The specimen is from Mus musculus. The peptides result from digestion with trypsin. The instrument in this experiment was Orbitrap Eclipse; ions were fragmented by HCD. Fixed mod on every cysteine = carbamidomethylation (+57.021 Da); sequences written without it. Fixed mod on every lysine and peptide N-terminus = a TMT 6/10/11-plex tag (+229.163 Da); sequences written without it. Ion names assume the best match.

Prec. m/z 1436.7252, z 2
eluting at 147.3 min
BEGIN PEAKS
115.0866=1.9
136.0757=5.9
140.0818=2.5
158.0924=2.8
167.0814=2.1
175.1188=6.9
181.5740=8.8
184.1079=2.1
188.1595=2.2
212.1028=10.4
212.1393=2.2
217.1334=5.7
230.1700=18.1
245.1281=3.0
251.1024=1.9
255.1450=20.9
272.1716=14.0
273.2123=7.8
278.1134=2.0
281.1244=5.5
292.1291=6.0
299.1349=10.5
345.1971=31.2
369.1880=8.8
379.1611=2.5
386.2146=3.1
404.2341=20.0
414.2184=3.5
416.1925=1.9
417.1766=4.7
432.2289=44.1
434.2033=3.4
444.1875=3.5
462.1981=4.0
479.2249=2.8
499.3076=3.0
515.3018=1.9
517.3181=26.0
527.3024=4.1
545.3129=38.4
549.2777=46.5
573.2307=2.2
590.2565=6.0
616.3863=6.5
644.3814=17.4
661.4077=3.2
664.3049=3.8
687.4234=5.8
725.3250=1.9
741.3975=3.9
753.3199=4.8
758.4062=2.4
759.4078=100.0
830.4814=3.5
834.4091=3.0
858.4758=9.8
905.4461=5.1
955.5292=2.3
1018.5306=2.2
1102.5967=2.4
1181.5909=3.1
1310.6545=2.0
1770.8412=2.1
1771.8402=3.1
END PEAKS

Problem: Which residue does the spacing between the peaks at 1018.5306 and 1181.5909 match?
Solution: Delta = 163.0603; match: tyrosine (Y) (residue mass 163.0633).

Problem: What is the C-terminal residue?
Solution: R = arginine.

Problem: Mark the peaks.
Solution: 175.1188 is y1, 272.1716 is y2, 386.2146 is y3, 549.2777 is y4, 664.3049 is y5, 834.4091 is y7, 905.4461 is y8, 1018.5306 is y9, 1181.5909 is y10, 1770.8412 is y15, 345.1971 is b1, 432.2289 is b2, 545.3129 is b3, 644.3814 is b4, 759.4078 is b5, 858.4758 is b6, 955.5292 is b7, 1102.5967 is b8, 158.0924 is y1-NH3, 255.1450 is y2-NH3, 369.1880 is y3-NH3, 414.2184 is b2-H2O, 527.3024 is b3-H2O, 741.3975 is b5-H2O, 404.2341 is a2, 517.3181 is a3, 616.3863 is a4, 830.4814 is a6, 184.1079 is int. PN-CO, 212.1028 is int. PN, 217.1334 is int. PF-CO, 245.1281 is int. PF, 251.1024 is int. SY, 278.1134 is int. YN, 281.1244 is int. PNS-H2O, 292.1291 is int. YQ, 299.1349 is int. PNS, 379.1611 is int. SYQ, 462.1981 is int. PNSY, 590.2565 is int. PNSYQ, 753.3199 is int. PNSYQY, 136.0757 is immonium Y, 230.1700 is tag ion, 1771.8402 is y15 13C

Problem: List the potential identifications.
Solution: DSLVDVPFPNSYQYIAAVDYNPR (confidence 0.99)

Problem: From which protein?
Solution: Adhesion G protein-coupled receptor L3 (Adgrl3, Q80TS3), residues 418 to 440.